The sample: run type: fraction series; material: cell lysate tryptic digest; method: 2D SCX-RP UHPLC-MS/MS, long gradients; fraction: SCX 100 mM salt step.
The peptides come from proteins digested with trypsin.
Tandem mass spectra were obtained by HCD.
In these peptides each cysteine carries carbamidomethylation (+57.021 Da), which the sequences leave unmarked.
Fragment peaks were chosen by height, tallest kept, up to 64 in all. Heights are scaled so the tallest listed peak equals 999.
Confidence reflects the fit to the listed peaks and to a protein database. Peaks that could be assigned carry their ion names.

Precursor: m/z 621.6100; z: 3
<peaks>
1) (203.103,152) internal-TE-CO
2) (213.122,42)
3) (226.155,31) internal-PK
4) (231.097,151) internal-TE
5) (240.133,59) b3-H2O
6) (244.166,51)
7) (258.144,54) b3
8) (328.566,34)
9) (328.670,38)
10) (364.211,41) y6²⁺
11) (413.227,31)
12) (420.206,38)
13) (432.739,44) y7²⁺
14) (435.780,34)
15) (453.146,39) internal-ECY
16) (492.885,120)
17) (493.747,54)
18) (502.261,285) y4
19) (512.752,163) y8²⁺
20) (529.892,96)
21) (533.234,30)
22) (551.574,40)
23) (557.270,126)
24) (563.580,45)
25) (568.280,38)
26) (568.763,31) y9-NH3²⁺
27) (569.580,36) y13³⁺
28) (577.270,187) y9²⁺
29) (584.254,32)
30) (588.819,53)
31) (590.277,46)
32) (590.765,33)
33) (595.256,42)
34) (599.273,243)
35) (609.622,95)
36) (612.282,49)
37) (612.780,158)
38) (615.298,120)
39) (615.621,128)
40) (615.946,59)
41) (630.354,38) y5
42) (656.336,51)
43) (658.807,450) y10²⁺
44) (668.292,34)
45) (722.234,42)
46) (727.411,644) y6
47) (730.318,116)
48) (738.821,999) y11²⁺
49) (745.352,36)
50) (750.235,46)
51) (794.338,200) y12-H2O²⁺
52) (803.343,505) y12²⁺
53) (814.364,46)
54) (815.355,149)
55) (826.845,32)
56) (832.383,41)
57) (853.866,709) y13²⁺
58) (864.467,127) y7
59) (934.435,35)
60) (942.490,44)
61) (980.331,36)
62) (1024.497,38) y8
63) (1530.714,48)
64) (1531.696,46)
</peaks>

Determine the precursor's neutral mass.
Using (m/z − 1.00728) × 3, the mass is 1861.808 Da.

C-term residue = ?
It is arginine (R).

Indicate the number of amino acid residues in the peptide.
15 residues.

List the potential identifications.
GVTECYECHPKPTQ(+0.98)R
Match probability: 0.99